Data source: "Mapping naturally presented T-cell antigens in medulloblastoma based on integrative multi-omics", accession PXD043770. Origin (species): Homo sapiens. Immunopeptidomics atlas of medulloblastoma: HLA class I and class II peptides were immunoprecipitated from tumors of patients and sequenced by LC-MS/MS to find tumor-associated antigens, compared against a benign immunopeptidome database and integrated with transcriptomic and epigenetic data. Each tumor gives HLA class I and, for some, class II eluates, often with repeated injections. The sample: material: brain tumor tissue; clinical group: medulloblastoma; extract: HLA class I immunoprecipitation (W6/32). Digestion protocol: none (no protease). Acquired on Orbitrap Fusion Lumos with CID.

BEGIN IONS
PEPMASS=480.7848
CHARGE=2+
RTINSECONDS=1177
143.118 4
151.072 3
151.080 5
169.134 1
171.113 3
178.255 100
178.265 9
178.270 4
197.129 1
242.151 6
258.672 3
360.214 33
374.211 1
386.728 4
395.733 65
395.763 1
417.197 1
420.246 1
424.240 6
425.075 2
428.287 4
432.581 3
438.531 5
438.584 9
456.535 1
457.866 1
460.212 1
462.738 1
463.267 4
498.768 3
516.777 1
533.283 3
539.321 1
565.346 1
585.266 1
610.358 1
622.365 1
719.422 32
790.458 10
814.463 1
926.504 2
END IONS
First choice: AVAPGHPLAK (99%)
Modified residues: none
Calculated monoisotopic mass: 959.5553 Da
Matched intensity: 48%
Neutral mass: 959.555 Da
Assignments:
- a2, 143.118
- b2, 171.113
- b3, 242.151
- y7 2+, 360.214
- y8 2+, 395.733
- y4, 428.287
- b6, 533.283
- y5, 565.346
- y6, 622.365
- y7, 719.422
- y8, 790.458
- b9, 814.463